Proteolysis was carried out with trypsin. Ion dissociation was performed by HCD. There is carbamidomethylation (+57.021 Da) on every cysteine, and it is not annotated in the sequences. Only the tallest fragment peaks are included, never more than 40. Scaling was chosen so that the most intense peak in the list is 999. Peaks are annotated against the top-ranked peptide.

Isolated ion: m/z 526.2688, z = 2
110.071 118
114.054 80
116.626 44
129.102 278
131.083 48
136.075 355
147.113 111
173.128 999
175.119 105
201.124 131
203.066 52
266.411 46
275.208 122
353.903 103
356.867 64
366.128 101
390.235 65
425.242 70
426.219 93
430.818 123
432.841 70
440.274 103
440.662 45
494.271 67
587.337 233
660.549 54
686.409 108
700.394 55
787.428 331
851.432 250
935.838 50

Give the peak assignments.
175.119 y1, 440.274 y3, 587.337 y4, 686.409 y5, 425.242 y6++, 203.066 b2, 366.128 b3, 110.071 imm H, 136.075 imm Y

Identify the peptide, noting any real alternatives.
SDYVFHKR
Est. probability: 98%
Close rivals: none

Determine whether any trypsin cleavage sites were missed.
The chain stayed uncut after K7, which makes 1.

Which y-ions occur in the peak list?
y1, y3, y4, y5 and y6.

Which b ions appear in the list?
b2 and b3.